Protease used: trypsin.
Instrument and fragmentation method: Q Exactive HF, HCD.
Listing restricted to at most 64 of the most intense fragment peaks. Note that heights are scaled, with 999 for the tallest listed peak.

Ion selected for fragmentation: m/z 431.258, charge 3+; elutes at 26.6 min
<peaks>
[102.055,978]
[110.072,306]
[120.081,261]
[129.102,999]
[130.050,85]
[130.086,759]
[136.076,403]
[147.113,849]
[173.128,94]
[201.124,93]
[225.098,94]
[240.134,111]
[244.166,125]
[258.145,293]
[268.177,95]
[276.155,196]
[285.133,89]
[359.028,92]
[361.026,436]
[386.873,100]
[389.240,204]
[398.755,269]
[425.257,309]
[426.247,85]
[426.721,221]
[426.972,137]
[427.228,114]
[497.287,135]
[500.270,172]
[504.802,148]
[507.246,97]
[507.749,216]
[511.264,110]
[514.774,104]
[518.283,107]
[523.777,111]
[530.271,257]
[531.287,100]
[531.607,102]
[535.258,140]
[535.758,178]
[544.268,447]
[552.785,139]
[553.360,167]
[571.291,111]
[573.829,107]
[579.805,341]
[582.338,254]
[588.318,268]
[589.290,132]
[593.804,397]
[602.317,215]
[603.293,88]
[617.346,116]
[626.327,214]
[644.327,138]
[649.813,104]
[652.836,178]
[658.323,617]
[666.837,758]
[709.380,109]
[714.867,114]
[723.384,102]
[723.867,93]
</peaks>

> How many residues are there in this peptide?
Peptide length = 11 residues.

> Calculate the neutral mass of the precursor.
1290.752 Da. Working: subtract the proton mass 1.00728 from the m/z, then multiply by 3.

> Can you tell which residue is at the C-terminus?
It is lysine (K).

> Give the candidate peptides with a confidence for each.
RPTAAELLRHK - very high

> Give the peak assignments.
102.055: imm(E), 110.072: imm(H), 129.102: y1-H2O, 130.086: y1-NH3, 147.113: y1, 389.240: y6-H2O 2+, 425.257: precursor-H2O 3+, 426.247: b4, 497.287: b5, 504.802: b9 2+, 553.360: y4, 626.327: b6

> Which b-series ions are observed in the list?
b4, b5, b6 and b9.

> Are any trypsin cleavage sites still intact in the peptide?
Cleavage was missed after R9, for a total of 1.

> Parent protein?
Serine/threonine-protein kinase OSR1 (Oxsr1, Q6P9R2), residues 279 to 289; the same sequence is also encoded elsewhere (other genes: 1).

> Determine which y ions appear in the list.
y1 and y4.